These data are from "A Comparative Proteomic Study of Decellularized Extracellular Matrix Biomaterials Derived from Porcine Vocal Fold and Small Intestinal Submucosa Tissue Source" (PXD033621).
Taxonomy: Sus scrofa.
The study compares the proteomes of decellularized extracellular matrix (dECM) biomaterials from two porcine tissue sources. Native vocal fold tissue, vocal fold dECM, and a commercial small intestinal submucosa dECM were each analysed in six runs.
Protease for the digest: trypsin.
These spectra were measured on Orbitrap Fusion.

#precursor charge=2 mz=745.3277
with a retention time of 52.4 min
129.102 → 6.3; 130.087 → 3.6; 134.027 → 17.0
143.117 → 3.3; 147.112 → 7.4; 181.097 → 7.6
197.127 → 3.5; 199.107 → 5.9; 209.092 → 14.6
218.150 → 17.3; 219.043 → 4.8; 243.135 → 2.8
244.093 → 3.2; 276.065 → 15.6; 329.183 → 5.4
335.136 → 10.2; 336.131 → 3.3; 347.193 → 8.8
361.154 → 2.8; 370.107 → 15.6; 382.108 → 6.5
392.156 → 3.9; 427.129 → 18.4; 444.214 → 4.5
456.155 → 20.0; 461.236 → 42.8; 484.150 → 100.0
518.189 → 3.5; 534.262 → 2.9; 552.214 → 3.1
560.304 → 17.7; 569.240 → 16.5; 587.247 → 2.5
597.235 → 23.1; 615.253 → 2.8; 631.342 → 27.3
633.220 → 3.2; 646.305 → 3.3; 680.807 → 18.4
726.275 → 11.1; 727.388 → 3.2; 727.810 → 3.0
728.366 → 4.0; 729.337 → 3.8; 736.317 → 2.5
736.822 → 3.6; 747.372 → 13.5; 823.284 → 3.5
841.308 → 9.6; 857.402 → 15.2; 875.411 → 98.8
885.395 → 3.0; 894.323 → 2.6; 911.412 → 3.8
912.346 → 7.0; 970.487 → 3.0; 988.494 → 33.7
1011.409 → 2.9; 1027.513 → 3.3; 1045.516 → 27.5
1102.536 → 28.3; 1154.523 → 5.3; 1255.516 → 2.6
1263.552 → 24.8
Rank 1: EPC[+58.0055]GGLEDAVNEAK
Conf.: 99%
Close rivals: none
Modified residues: carboxymethylation on C3; Precursor mass error: +0.4 ppm; Matched intensity: 80%; Cleavages seen: 12 of 13; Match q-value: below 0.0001
Assignments: 129.102 = y1-H2O, 130.087 = y1-NH3, 147.112 = y1, 199.107 = a2, 209.092 = b2-H2O, 218.150 = y2, 219.043 = C[+58.0055]G internal, 243.135 = LE internal, 244.093 = NE internal, 276.065 = C[+58.0055]GG internal, 329.183 = y3-H2O, 347.193 = y3, 370.107 = b3-H2O, 427.129 = b4-H2O, 444.214 = y4-NH3, 461.236 = y4, 484.150 = b5-H2O, 560.304 = y5, 597.235 = b6-H2O, 631.342 = y6, 680.807 = y13²⁺, 726.275 = b7-H2O, 729.337 = y7-NH3, 736.317 = precursor-H2O²⁺, 736.822 = precursor-H2O²⁺+i, 841.308 = b8-H2O, 857.402 = y8-H2O, 875.411 = y8, 912.346 = b9-H2O, 970.487 = y9-H2O, 988.494 = y9, 1011.409 = b10-H2O, 1027.513 = y10-H2O, 1045.516 = y10, 1102.536 = y11, 1263.552 = y12